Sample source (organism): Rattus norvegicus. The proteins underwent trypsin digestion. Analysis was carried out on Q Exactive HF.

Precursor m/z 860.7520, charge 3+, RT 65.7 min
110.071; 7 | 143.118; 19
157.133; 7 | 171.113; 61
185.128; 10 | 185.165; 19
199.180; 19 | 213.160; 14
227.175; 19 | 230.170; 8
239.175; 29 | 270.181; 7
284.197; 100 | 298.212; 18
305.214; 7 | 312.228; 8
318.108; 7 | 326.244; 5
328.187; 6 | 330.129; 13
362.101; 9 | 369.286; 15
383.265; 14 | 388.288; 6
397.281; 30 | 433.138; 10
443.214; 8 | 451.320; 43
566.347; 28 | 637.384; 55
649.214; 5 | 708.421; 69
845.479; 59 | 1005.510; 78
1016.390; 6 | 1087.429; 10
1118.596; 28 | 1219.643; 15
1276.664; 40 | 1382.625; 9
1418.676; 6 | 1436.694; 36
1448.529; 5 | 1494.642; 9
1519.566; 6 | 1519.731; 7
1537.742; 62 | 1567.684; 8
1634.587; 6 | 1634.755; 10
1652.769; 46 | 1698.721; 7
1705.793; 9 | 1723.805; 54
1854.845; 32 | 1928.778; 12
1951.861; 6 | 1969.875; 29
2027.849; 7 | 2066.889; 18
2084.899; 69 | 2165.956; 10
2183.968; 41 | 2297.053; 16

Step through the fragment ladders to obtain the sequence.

Precursor: m/z 860.7520; charge: 3+; neutral mass: 2579.234 Da.

The y series goes from the C-terminus, and its starting value is water plus a proton (19.018):
y1 451.320: +432.302 = K(+304.21)
y2 566.347: +115.027 = D
y3 637.384: +71.037 = A
y4 708.421: +71.037 = A
y5 845.479: +137.058 = H
y6 1005.510: +160.031 = C(+57.02)
y7 1118.596: +113.086 = L/I
y8 1219.643: +101.047 = T
y9 1276.664: +57.021 = G
y10 1436.694: +160.030 = C(+57.02)
y11 1537.742: +101.048 = T
y12 1652.769: +115.027 = D
y13 1723.805: +71.036 = A
y14 1854.845: +131.040 = M
y15 1969.875: +115.030 = D
y16 2084.899: +115.024 = D
y17 2183.968: +99.069 = V
y18 2297.053: +113.085 = L/I
The last y ion falls 283.19 short of MH+, which corresponds to a gap (residues unknown)

b ladder, starting at 1.007 for a proton, read from the N-terminus:
b2 171.113: +170.106 = a gap, perhaps A + V, or G + L/I
b3 284.197: +113.084 = L/I
b4 397.281: +113.084 = L/I

The steps fix (170.106 Da)LLVDDMADTC[Carbamidomethyl]GTLC[Carbamidomethyl]HAADK[TMTpro], where a mass stands for residues that they leave open. Each L may be isoleucine.

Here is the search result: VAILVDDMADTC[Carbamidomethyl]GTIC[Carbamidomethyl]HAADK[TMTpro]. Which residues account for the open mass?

170.106 Da is VA, whose residues add up to 170.106.
Whole peptide: calculated 2579.235 Da, measured 2579.234.

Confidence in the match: firm
Marked peaks: b3 at 284.197, y6 at 1005.510, y16 at 2084.899, y4 at 708.421, y11 at 1537.742, b2 at 171.113, y5 at 845.479, y3 at 637.384, y13 at 1723.805, y12 at 1652.769, y1 at 451.320, y17 at 2183.968, y9 at 1276.664, y10 at 1436.694, y14 at 1854.845, b4 at 397.281, y15 at 1969.875, y7 at 1118.596, y2 at 566.347, a2 at 143.118, IL internal at 227.175, LV-CO internal at 185.165, IL-CO internal at 199.180, AIL internal at 298.212, y16-H2O at 2066.889, y18 at 2297.053, a4 at 369.286, y8 at 1219.643, LV internal at 213.160, VDD internal at 330.129, y12-H2O at 1634.755, AI internal at 185.128, DDMA internal at 433.138, y17-H2O at 2165.956, DDM internal at 362.101, y13-H2O at 1705.793, LVDD internal at 443.214, cleaved tag at 305.214, AI-CO internal at 157.133, y11-H2O at 1519.731, imm. H at 110.071, LVD internal at 328.187, y10-H2O at 1418.676, y15-H2O at 1951.861, ILV internal at 326.244